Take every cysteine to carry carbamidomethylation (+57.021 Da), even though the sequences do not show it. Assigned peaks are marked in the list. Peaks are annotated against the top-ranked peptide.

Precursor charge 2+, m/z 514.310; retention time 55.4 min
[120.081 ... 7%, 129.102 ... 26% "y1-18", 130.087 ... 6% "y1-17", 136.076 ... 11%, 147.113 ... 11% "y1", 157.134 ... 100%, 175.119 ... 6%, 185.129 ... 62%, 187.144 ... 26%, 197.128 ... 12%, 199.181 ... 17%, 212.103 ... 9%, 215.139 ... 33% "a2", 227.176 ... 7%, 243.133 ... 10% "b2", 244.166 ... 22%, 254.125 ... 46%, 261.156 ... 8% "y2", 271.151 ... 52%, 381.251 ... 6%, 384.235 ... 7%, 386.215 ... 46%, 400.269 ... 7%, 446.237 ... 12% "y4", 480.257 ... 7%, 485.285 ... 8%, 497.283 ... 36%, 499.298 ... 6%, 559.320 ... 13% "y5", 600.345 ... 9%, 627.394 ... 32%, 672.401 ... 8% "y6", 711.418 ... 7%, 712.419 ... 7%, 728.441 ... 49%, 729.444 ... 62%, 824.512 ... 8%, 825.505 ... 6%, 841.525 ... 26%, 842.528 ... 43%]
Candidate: ELLLIGQNK (90%)
Modifications: none | Molecular formula: C46H82N12O14 | Theoretical neutral mass: 1026.6073 Da | Matched intensity: 15% | Bonds covered: 6 of 8 | Observed mass: 1026.605 Da

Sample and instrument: Proteolysis: trypsin. Instrument = Q Exactive; fragmentation = HCD.